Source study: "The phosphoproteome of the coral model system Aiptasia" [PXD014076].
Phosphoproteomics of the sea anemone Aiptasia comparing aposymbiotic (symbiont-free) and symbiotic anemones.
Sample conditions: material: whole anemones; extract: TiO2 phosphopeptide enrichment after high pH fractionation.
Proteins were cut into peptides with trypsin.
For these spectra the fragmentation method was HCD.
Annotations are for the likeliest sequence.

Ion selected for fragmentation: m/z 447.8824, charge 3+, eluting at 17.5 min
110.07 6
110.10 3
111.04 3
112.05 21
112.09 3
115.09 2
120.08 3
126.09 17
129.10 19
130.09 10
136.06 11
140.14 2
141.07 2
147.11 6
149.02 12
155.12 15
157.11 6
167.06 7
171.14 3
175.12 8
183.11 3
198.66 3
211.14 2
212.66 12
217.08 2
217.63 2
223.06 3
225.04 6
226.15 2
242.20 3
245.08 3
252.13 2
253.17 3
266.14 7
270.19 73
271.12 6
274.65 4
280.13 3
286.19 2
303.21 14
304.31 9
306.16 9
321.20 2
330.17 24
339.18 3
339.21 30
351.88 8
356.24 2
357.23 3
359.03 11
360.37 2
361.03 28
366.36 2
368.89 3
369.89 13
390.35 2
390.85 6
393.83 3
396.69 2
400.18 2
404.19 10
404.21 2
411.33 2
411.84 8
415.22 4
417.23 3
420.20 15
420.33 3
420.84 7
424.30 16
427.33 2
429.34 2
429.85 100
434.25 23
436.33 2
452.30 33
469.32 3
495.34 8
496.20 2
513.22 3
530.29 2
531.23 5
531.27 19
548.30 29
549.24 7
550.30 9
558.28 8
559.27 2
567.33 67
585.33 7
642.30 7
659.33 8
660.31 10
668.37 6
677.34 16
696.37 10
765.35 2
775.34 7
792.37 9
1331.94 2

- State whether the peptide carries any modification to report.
  Yes. The peptide carries the following: phosphorylation on S3.

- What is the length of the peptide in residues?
  It contains 10 residues.

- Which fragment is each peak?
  {"147.11": "y1 +K", "303.21": "y2 +R", "434.25": "y3 +M", "217.63": "y3++", "548.30": "y4 +N", "274.65": "y4++", "677.34": "y5 +E", "339.18": "y5++", "792.37": "y6 +D", "396.69": "y6++", "270.19": "b2 +RL", "129.10": "y1-H2O", "130.09": "y1-NH3", "286.19": "y2-NH3", "417.23": "y3-NH3", "530.29": "y4-H2O", "531.27": "y4-NH3", "266.14": "y4-NH3++", "659.33": "y5-H2O", "660.31": "y5-NH3", "330.17": "y5-H2O++", "775.34": "y6-NH3", "253.17": "b2-NH3", "339.21": "b3-H3PO4", "452.30": "b4-H3PO4", "567.33": "b5-H3PO4", "696.37": "b6-H3PO4", "242.20": "a2", "415.22": "p-H3PO4+++", "217.08": "internal DE-CO", "245.08": "internal DE", "531.23": "internal ENMR", "112.09": "imm(R-NH3)"}

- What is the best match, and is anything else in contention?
  RLS(ph)LDENMRK, 99%

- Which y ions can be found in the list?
  y1, y2, y3, y4, y5 and y6.

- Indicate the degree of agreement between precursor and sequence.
  The error is -1.4 ppm, given a calculated m/z of 447.8830.

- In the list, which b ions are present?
  b2.

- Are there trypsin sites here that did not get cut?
  Uncut after R1 and R9; total 2.